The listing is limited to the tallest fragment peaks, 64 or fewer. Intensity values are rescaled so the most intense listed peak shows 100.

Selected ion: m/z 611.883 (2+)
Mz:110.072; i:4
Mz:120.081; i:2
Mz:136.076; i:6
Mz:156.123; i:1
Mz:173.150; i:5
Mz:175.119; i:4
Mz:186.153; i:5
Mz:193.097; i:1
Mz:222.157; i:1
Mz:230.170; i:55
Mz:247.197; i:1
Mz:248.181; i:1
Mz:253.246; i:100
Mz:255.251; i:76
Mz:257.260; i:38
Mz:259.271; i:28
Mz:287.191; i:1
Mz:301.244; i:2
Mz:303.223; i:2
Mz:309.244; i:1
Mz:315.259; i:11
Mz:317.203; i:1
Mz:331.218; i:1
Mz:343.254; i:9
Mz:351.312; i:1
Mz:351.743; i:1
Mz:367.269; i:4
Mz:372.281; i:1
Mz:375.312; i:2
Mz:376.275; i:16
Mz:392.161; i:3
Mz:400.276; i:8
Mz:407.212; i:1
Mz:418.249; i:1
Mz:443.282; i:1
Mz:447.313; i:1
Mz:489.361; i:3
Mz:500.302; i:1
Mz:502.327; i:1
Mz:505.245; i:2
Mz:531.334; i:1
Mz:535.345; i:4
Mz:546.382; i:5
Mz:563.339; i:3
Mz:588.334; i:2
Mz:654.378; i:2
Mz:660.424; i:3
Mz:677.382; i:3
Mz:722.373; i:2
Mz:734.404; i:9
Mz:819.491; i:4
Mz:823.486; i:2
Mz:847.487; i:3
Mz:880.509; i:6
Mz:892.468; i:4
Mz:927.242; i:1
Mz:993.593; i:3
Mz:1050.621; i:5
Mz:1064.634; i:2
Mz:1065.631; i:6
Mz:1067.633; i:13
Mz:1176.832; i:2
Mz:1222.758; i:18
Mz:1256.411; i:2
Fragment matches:
230.17	cleaved tag
1222.76	p
376.28	y1
315.26	a1
734.40	b5
343.25	b1
400.28	b2
880.51	y6
136.08	imm. Y
546.38	y3
819.49	a6
535.35	a3
660.42	y4
677.38	b4
563.34	b3
847.49	b6
489.36	y2
823.49	y5
372.28	a2
Best candidate: [+229.1629]-LGYNGIK[+229.1629]
Estimated probability: 99%
Monoisotopic mass: 1221.7487 Da
Observed mass: 1221.751 Da
Stretches of unproven order: none

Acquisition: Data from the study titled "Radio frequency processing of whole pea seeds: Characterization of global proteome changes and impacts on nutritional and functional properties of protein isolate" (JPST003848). Derived from Lathyrus oleraceus subsp. oleraceus. Digestion: trypsin. Instrument = Q Exactive.